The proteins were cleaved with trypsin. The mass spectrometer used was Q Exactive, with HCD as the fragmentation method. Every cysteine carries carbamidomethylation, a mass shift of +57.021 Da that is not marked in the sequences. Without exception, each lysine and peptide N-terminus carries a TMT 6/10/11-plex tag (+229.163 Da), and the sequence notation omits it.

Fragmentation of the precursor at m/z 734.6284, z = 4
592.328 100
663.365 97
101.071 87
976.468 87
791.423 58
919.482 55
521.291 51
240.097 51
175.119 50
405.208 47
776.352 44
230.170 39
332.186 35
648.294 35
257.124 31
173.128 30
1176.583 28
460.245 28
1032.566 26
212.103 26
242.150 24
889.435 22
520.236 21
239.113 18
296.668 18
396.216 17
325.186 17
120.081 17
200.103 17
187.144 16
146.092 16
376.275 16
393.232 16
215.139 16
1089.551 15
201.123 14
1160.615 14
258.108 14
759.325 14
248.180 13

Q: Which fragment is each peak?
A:
  175.119 y1 +R
  405.208 y3 +TE
  520.236 y4 +D
  648.294 y5 +Q
  776.352 y6 +Q
  889.435 y7 +L
  976.468 y8 +S
  1089.551 y9 +I
  1176.583 y10 +S
  393.232 b1 +Y
  521.291 b2 +Q
  592.328 b3 +A
  663.365 b4 +A
  791.423 b5 +Q
  919.482 b6 +Q
  1032.566 b7 +L
  1160.615 b8 +Q
  759.325 y6-NH3
  173.128 int SI-CO
  187.144 int TL-CO
  200.103 int QA
  201.123 int SI
  215.139 int TL
  240.097 int EQ-H2O
  242.150 int QL
  257.124 int QQ
  258.108 int EQ
  101.071 immonium Q
  230.170 whole tag

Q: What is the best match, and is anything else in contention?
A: YQAAQQLQTLEQQSISLQQDTER (0.99)

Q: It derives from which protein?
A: Laminin subunit alpha-5 (Lama5, Q61001), residues 2229 to 2251 (shared; other genes: 1).

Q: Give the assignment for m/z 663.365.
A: That's b4 at m/z 663.365, in other words the first 4 residues (YQAA), charge 1+.

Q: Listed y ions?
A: y1, y3, y4, y5, y6, y7, y8, y9 and y10.

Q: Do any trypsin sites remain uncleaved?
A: None were missed.